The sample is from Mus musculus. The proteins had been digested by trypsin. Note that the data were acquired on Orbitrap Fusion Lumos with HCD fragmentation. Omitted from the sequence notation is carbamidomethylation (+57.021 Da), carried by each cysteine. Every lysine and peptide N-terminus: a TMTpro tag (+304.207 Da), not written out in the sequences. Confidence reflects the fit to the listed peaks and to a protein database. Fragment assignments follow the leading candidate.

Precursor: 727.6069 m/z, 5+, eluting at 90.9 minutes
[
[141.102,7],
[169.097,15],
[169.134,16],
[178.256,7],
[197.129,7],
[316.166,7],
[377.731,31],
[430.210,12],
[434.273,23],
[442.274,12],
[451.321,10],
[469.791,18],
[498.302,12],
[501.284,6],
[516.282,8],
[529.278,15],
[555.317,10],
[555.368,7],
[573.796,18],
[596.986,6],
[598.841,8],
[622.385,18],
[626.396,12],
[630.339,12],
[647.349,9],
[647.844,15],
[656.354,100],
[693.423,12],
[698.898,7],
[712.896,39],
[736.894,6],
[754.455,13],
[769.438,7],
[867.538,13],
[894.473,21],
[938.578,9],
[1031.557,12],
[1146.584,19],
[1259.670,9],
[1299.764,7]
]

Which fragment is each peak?
451.32  y1+
622.39  y3+
693.42  y4+
1031.56  y8+
516.28  y8++
1146.58  y9+
573.80  y9++
1259.67  y10+
630.34  y10++
736.89  y12++
894.47  y15++
442.27  b1+
626.40  b3+
754.46  b4+
377.73  b4++
867.54  b5+
434.27  b5++
938.58  b6+
469.79  b6++
498.30  b7++
598.84  b9++
656.35  b10++
712.90  b11++
769.44  b12++
647.35  b10-H2O++
647.84  b10-NH3++
141.10  int(PA-CO)
169.10  int(PA)
169.13  int(PV-CO)
197.13  int(PV)
316.17  int(PAF)
430.21  int(PAFN)
529.28  int(PAFNV)

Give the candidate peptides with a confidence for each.
1. HIAQLAGNSDLILPVPAFNVIN(+0.98)GGSHAGNK (0.99)